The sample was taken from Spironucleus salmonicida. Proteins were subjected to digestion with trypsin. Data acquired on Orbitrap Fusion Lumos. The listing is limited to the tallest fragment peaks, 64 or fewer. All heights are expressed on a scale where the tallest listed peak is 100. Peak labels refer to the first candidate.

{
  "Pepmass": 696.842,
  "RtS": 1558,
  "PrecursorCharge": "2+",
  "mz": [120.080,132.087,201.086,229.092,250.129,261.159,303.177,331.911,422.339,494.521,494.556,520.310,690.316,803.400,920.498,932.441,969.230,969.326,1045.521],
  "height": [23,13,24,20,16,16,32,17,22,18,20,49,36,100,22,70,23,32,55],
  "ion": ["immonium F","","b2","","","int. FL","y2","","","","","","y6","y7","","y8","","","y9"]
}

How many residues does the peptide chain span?
12 residues.

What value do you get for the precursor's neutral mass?
A neutral mass of 1391.669 Da follows from (m/z − 1.00728) × 2.

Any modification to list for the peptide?
No, there is none to report.

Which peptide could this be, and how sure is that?
EAFLELNASDQR, probability 0.99

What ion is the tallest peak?
The signal at m/z 803.400 corresponds to y7, namely the last 7 residues (LNASDQR), charge 1+.